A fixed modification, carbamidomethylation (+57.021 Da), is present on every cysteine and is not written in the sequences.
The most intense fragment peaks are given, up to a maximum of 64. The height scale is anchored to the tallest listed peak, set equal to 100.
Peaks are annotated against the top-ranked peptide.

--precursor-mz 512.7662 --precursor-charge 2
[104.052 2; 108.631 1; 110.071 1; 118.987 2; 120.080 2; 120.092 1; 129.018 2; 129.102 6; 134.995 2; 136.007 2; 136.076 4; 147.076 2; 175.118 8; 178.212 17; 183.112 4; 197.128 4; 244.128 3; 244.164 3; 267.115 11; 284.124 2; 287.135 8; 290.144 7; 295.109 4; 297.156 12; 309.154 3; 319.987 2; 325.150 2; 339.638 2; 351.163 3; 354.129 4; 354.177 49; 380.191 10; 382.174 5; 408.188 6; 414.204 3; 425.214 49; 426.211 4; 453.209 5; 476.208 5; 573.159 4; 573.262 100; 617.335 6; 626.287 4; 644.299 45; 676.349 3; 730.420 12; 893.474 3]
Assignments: 104.05 = imm. M | 136.08 = imm. Y | 175.12 = y1 | 267.12 = a2 | 295.11 = b2 | 380.19 = a3 | 408.19 = b3 | 617.34 = y4 | 730.42 = y5 | 893.47 = y6
Putative peptide: MYLEK[+114.0429]AR 0.90
PTMs: a diglycine remnant of ubiquitin on K5
Formula: C44H73N13O13S
Error: +0.7 ppm
Bonds covered: 4 of 6
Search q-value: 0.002
Measured neutral mass: 1023.518 Da
Order not fixed by the main ion series: E4-A6

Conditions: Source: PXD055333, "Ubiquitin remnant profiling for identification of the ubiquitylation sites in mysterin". Sample source (organism): Homo sapiens. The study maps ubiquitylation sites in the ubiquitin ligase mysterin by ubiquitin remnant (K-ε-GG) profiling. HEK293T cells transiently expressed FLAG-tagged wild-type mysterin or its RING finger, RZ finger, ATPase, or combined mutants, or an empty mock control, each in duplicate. Experimental condition: strain: HEK293T; material: cells; genotype: mysterin wild type overexpression; extract: K-ε-GG ubiquitin remnant peptide enrichment. The digesting enzyme was trypsin. Instrument and fragmentation method: Orbitrap Fusion Lumos, HCD.